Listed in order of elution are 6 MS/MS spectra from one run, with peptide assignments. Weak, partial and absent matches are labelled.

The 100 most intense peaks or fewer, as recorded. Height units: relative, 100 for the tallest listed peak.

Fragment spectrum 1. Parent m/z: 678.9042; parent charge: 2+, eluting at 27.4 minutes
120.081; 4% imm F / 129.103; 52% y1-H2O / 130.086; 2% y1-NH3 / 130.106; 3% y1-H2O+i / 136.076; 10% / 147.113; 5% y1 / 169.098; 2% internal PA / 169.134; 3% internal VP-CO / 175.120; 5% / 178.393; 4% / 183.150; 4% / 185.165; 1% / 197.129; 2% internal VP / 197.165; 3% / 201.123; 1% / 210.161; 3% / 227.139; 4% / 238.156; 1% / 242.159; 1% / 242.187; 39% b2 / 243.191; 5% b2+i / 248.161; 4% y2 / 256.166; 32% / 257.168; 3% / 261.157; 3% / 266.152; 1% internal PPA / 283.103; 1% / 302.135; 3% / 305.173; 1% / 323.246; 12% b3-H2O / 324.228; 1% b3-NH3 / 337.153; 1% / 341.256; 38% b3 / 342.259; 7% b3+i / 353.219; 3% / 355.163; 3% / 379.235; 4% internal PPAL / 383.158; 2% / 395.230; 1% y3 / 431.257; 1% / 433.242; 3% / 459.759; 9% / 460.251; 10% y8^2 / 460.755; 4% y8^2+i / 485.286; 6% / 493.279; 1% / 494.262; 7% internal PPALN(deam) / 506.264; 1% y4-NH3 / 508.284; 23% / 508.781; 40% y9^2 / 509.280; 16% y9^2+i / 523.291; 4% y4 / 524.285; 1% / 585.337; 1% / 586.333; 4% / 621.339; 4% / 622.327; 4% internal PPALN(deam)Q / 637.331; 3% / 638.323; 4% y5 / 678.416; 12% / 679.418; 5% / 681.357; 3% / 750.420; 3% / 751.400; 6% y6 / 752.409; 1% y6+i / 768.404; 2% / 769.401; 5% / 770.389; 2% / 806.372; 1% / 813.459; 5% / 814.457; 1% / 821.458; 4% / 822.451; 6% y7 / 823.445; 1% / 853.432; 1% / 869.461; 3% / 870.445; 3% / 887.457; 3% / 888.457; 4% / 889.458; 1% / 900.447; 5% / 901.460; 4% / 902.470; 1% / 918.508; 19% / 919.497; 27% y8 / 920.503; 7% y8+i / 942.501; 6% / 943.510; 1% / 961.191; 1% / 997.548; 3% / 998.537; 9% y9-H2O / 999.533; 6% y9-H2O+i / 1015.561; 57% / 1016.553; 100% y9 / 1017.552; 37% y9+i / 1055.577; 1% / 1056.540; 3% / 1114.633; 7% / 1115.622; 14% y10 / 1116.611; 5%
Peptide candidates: {"LKVPPALN(deam)QFTK": "45%", "LKVPPALNQFTK as its M+1 isotope": "35%"}
The 1 Da shift has two readings: isotope or deamidation.

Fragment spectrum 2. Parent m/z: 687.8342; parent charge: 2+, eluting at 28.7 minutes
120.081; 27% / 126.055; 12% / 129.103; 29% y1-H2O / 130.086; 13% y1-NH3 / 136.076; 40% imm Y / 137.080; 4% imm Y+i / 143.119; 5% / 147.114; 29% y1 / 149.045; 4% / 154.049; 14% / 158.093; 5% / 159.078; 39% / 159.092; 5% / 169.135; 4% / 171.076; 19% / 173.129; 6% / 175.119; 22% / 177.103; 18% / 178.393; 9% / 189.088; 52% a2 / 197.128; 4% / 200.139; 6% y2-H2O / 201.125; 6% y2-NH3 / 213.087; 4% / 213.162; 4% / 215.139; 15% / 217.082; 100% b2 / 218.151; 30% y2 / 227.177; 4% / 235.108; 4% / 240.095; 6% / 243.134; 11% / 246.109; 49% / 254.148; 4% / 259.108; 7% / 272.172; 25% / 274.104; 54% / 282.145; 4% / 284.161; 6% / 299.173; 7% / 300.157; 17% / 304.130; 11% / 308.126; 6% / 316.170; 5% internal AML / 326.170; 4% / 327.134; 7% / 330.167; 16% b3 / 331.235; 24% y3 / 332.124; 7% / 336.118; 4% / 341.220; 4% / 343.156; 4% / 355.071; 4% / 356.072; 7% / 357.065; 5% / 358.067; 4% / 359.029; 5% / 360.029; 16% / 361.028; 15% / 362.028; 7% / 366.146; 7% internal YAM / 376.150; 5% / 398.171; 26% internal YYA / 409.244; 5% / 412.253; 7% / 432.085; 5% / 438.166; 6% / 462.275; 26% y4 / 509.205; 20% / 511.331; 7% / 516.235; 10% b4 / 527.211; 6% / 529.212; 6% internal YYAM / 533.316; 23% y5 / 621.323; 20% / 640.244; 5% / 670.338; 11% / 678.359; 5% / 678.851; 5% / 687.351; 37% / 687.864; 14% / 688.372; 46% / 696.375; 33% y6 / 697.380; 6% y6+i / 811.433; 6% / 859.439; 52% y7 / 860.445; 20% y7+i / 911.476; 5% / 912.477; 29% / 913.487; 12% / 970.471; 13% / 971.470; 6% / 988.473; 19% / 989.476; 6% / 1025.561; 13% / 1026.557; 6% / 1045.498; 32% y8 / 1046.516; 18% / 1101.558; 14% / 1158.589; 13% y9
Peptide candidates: {"SEIE(cam)YYAMLAK": "60%", "SE(cam)IEYYAMLAK": "5%"}
Same sequence; the site is what is uncertain.

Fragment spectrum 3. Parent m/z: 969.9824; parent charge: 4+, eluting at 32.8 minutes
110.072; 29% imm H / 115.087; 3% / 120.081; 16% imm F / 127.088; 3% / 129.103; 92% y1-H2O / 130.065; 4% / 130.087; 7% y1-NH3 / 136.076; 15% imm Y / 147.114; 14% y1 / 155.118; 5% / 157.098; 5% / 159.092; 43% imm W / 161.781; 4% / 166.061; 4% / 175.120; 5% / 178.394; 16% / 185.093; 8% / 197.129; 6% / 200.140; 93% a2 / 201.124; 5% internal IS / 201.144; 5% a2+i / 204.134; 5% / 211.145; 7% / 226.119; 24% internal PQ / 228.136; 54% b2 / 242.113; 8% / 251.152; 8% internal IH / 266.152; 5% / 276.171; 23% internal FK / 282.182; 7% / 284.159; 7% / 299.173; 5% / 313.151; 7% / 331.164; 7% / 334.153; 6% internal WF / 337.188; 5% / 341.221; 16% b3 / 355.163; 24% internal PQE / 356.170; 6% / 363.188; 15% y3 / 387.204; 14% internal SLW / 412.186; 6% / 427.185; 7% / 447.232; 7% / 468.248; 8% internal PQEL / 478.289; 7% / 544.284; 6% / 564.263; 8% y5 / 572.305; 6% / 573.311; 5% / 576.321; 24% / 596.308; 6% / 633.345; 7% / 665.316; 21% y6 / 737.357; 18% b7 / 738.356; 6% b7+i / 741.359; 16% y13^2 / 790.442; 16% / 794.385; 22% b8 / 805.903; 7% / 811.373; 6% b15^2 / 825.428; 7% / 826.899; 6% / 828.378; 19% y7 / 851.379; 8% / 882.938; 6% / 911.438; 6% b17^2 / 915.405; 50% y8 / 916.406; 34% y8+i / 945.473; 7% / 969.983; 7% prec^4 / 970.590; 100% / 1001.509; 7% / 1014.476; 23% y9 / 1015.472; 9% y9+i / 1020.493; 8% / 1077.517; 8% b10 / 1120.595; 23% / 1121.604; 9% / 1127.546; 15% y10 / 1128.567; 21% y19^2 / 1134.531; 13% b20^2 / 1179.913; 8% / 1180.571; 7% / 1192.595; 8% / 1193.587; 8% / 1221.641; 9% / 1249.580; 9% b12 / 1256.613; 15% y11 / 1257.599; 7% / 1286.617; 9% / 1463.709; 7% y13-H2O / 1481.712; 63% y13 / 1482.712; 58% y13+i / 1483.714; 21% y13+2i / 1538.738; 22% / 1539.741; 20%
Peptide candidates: {"NIIHGSDGPE(cam)TAKDEISLWFKPQELVSYTSNSEK": "45%", "NIIHGSDGPETAKD(cam)EISLWFKPQELVSYTSNSEK": "10%", "NIIHGSDGPETAKDE(cam)ISLWFKPQELVSYTSNSEK": "5%"}
Same sequence; the site is what is uncertain.

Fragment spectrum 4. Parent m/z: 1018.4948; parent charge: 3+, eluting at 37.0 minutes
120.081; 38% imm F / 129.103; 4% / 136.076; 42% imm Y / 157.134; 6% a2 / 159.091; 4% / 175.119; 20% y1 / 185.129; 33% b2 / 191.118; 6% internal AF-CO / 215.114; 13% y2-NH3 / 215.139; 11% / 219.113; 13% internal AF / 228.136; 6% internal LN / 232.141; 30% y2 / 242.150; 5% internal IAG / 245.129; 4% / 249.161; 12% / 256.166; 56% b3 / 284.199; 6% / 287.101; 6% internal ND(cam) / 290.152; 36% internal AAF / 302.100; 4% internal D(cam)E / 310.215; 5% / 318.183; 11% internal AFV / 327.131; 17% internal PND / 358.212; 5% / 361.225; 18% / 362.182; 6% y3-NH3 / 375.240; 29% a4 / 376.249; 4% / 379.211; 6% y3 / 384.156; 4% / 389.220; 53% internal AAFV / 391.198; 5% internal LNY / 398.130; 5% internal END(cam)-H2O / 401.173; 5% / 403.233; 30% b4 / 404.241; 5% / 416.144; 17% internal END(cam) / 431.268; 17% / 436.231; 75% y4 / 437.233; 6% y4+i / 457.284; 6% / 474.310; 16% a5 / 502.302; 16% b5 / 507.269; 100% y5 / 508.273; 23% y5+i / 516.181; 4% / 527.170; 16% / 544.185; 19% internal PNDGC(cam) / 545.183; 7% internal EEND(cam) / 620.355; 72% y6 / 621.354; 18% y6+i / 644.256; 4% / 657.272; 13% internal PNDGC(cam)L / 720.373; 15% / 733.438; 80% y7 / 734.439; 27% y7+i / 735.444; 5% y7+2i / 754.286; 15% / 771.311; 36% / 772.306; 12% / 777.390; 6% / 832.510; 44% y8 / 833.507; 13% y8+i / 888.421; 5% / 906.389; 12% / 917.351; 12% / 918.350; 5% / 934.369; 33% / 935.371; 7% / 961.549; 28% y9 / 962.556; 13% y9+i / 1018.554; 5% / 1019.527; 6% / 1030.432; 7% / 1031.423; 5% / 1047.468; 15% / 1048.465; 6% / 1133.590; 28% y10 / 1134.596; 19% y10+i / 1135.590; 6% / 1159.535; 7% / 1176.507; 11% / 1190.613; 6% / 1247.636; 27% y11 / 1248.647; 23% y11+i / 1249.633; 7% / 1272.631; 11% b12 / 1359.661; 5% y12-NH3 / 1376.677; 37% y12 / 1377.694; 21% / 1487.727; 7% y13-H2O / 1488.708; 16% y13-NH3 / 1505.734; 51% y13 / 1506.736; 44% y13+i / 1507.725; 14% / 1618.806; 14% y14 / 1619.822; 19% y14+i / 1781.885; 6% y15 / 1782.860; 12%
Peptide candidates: {"IAAFVPNDGC(cam)LNYIEEND(cam)EVLIAGFGR": "90%"}

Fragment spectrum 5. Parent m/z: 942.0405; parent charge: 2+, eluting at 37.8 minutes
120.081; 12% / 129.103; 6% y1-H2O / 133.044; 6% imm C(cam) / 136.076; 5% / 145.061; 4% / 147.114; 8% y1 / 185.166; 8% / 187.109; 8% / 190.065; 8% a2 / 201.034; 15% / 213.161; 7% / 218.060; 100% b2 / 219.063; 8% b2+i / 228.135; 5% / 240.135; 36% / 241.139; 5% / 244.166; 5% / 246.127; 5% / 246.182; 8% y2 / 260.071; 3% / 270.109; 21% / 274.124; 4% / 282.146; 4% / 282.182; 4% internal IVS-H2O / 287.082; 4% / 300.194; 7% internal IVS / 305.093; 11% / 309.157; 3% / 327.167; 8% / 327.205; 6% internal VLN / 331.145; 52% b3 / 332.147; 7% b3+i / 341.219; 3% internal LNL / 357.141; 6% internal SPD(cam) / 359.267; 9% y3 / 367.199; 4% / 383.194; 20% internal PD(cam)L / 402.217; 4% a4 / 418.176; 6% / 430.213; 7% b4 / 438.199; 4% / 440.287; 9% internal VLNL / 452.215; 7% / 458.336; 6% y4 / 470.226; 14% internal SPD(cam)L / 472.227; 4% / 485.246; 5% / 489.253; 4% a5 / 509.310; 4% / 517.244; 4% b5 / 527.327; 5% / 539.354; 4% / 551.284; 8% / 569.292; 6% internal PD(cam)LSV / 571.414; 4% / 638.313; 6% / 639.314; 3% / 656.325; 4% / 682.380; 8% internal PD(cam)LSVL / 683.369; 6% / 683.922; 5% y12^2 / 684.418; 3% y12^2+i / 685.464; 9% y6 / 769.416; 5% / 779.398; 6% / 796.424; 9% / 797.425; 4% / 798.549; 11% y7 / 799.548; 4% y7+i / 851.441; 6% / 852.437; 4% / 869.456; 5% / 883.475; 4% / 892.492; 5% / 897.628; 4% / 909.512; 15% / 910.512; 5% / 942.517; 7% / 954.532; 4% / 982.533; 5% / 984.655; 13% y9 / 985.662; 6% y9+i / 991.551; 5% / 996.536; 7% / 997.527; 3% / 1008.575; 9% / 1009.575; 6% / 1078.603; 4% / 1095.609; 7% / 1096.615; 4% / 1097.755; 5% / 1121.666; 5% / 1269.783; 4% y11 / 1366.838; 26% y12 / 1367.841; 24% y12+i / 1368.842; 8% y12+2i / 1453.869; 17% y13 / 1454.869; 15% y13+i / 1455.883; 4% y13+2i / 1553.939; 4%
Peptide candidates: {"GC(cam)IVSPD(cam)LSVLNLVIVK": "75%"}

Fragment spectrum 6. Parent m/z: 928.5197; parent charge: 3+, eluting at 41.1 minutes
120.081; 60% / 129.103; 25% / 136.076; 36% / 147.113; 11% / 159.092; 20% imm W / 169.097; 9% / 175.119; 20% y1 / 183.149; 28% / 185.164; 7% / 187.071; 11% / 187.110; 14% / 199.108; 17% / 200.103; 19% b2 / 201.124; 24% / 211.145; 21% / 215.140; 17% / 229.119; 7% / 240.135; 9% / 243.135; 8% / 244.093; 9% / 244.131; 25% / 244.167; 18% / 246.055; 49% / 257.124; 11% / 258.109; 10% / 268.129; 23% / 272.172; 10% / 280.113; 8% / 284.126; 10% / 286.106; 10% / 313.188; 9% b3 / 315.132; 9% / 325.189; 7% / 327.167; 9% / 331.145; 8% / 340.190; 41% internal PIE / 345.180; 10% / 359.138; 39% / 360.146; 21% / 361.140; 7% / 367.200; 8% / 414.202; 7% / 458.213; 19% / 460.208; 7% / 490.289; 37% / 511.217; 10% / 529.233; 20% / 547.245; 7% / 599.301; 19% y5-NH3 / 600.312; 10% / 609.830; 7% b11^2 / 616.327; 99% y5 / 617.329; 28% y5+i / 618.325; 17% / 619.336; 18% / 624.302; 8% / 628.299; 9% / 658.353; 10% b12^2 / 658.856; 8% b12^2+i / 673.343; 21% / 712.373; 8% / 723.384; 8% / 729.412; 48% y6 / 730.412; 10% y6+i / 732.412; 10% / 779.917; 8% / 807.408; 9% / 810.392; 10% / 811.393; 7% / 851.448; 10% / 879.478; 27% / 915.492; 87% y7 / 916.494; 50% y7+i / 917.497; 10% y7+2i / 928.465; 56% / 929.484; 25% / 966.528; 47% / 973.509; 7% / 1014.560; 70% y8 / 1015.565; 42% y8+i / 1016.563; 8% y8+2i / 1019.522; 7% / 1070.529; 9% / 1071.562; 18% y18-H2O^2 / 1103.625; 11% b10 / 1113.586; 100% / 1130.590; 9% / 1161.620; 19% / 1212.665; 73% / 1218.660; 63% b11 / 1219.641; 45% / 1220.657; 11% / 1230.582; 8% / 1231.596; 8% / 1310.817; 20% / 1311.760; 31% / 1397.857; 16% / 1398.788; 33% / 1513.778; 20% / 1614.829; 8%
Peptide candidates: {"AQLVVIAH(cam)DVDPIELVVWLPALC(cam)R": "15%", "AQLVVIAHD(cam)VDPIELVVWLPALC(cam)R": "10%"}
Same sequence; the site is what is uncertain.

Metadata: The sample was prepared from Arabidopsis thaliana. The study profiles proteins interacting with the receptor kinase FERONIA in Arabidopsis using pupylation-based proximity tagging (PUP-IT) with FLAG-PupE enrichment. Protoplasts transiently expressing FER-PafA (or PafA alone) and seedlings or flowers of an estradiol-inducible PUP-IT FER transgenic line (estradiol versus DMSO) were analysed in triplicate. Conditions of this sample: strain: Col-0; extract: anti-FLAG immunoprecipitation of pupylated proteins. Proteins were digested with trypsin. These are HCD spectra acquired on Orbitrap Fusion Lumos.